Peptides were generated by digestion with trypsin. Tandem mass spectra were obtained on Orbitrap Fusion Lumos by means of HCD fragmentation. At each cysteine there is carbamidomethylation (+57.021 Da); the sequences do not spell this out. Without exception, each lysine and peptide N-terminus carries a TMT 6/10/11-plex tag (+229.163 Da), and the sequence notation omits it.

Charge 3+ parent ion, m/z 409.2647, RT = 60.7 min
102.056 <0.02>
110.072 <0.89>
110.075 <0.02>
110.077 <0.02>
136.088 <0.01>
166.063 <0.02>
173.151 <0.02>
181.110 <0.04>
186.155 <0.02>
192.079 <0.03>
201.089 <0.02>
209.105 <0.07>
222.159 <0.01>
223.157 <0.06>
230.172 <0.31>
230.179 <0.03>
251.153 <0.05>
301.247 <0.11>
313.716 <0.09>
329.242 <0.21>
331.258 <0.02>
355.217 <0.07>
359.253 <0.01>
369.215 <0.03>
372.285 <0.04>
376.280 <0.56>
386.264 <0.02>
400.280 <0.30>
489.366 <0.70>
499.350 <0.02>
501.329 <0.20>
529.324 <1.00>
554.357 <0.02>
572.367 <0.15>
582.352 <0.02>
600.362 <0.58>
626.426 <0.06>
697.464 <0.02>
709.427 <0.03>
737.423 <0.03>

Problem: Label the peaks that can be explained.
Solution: 110.072 imm. H, 181.110 internal AH-CO, 201.089 internal AQ[Deamidated], 209.105 internal AH, 223.157 internal HL-CO, 230.172 whole tag, 251.153 internal HL, 301.247 a_1, 313.716 y_3^2+, 329.242 b_1, 359.253 y_1-NH3, 369.215 b_5^2+, 372.285 a_2, 376.280 y_1, 400.280 b_2, 489.366 y_2, 501.329 a_3, 529.324 b_3, 572.367 a_4, 582.352 b_4-H2O, 600.362 b_4, 626.426 y_3, 697.464 y_4, 709.427 a_5, 737.423 b_5

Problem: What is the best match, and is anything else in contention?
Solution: VAQ[Deamidated]AHLK
Assignment confidence: very strong
Not ruled out: none close

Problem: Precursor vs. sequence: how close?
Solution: With a calculated m/z of 409.2605, the error comes to +10.3 ppm.

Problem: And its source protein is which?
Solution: Rhodanese domain protein (Dhaf_1513, B8FP40), residues 267 to 273.

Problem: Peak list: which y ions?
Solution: y1, y2, y3 and y4.

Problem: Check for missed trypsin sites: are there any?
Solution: No, none.